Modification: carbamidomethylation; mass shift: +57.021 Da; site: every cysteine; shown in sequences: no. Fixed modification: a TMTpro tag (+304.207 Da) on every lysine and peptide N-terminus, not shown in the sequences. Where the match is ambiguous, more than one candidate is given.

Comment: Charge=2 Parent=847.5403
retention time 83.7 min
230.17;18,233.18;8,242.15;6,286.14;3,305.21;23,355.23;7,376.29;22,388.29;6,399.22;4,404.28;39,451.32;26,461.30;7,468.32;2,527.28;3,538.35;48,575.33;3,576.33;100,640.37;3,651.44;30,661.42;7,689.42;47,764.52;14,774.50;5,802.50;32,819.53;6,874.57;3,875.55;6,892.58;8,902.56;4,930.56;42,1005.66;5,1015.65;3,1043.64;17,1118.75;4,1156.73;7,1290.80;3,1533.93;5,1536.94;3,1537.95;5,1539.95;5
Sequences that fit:
- VGDIIQIISK | 99%
Mods: only the fixed ones; Monoisotopic mass: 1693.0635 Da; Bond coverage: 9 of 9; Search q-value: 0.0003; Protein: Peripheral plasma membrane protein CASK (Cask, Q62915); Residues: 630-639; Observed mass: 1693.066 Da; Residues the ladder does not order: none
Explained peaks:
230.17;18 ?,233.18;8 ?,242.15;6 internal-IQ,286.14;3 internal-GDI,305.21;23 tag ion,355.23;7 internal-IIQ,376.29;22 a1,388.29;6 ?,399.22;4 internal-GDII,404.28;39 b1,451.32;26 y1,461.30;7 b2,468.32;2 internal-IIQI,527.28;3 ?,538.35;48 y2,575.33;3 ?,576.33;100 b3,640.37;3 ?,651.44;30 y3,661.42;7 a4,689.42;47 b4,764.52;14 y4,774.50;5 a5,802.50;32 b5,819.53;6 ?,874.57;3 y5-H2O,875.55;6 y5-NH3,892.58;8 y5,902.56;4 a6,930.56;42 b6,1005.66;5 y6,1015.65;3 a7,1043.64;17 b7,1118.75;4 y7,1156.73;7 b8,1290.80;3 y9,1533.93;5 ?,1536.94;3 ?,1537.95;5 ?,1539.95;5 ?

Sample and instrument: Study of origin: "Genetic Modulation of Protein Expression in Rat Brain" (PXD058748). Biological source: Rattus norvegicus. Experimental condition: material: whole brain. The digest was prepared with trypsin. The instrument was Orbitrap Fusion, and the fragmentation method was HCD.